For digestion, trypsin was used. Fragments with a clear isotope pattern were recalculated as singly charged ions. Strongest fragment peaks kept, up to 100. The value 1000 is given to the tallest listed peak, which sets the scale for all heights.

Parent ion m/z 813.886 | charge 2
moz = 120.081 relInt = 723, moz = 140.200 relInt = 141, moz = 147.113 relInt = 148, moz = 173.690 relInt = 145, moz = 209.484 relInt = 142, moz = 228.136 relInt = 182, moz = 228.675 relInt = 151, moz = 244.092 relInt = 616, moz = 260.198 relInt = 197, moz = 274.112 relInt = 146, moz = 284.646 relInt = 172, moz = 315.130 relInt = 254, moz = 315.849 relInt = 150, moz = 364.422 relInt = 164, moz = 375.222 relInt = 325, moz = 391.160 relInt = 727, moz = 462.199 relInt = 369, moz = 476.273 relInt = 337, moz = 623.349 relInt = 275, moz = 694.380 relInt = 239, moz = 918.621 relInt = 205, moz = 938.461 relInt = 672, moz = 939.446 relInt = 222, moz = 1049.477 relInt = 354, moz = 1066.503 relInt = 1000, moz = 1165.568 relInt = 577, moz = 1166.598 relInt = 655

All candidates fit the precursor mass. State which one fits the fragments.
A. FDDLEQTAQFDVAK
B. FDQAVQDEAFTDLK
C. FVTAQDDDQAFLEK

Selected: B, FDQAVQDEAFTDLK.

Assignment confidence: 99%
What each peak is:
* 1066.50 = y9
* 391.16 = b3
* 120.08 = imm F
* 938.46 = y8
* 244.09 = int(DQ)
* 1165.57 = y10
* 462.20 = b4
* 1049.48 = y9-NH3
* 476.27 = y4
* 375.22 = y3
* 623.35 = y5
* 315.13 = int(DQA)
* 694.38 = y6
* 260.20 = y2
* 228.14 = int(VQ)
* 147.11 = y1